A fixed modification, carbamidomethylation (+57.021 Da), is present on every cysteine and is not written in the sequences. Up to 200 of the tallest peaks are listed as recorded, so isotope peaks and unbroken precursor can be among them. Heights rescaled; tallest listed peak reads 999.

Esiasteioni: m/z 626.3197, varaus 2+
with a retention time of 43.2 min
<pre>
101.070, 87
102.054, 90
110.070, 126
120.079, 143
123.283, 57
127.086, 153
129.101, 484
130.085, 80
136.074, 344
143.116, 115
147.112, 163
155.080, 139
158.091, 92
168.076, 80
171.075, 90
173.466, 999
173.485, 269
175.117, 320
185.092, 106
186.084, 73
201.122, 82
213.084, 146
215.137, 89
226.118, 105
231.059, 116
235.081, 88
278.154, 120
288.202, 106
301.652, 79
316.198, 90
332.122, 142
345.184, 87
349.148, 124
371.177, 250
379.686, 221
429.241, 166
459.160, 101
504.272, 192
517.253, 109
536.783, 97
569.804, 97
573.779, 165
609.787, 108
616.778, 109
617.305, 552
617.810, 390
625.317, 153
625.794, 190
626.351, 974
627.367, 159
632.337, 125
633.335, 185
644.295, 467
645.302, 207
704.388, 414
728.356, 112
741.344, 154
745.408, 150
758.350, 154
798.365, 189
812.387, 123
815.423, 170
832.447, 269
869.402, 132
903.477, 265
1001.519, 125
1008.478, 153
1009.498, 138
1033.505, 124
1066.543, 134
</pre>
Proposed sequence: QGYAQTVSLER (almost certain, 99%)
PTMs: none | Elemental formula: C53H86N16O19 | Precursor mass error: -0.5 ppm | Measured neutral mass: 1250.625 Da
Identified fragments: y1 +R (175.117); y4 +SLE (504.272); y6 +TV (704.388); y7 +Q (832.447); y8 +A (903.477); y9 +Y (1066.543); b2 +QG (186.084); b3 +Y (349.148); y7-NH3 (815.423); b2-H2O (168.076); b3-NH3 (332.122); a1 (101.070); a2 (158.091); precursor-H2O++ (617.305); imm. E (102.054); imm. Y (136.074); precursor-H2O++ M+1 (617.810)

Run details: In terms of species, the sample is from Labeo rohita. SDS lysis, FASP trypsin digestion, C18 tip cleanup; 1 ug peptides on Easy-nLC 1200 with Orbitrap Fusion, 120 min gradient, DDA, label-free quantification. The sample: material: intestine tissue; treatment: vehicle (PBS injection); time: 48 hours post infection. Digestion: trypsin. The measurements used Orbitrap Fusion as the mass spectrometer and HCD for fragmentation.